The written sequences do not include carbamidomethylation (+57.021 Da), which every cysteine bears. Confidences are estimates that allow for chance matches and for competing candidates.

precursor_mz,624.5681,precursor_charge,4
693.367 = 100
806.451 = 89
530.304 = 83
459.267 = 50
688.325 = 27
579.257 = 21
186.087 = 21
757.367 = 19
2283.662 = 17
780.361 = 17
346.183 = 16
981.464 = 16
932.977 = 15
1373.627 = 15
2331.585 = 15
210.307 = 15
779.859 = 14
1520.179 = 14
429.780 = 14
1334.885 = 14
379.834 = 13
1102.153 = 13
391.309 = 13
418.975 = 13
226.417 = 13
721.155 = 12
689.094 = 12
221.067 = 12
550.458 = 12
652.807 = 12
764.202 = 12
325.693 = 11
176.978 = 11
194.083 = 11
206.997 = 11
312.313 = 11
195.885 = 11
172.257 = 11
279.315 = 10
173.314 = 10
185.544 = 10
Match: NAM(ox)FVPHYTLNANSIIYALNGR
Estimated confidence: 90%
Elemental formula: C112H171N31O32S; Share of listed intensity explained: 54%; Precursor neutral mass: 2494.243 Da; Order not shown by the fragments: N1-A2, M3-V5, P6-N11, N13-I15, N20-R22
Identified fragments: 186.087: b2+, 346.183: y3+, 459.267: y4+, 530.304: y5+, 579.257: b5+, 652.807: b11++, 688.325: b12++, 693.367: y6+, 779.859: b14-H2O++, 780.361: b14-H2O++ isotope, 806.451: y7+

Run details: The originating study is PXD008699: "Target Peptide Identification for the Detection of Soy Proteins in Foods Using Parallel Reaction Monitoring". The sample under study is from Glycine max. The sample: material: seed (soy ingredient); extract: Tris-HCl urea DTT PVPP buffer, tryptic digest. The proteins underwent trypsin digestion. MS2 spectra: HCD, acquired on Q Exactive.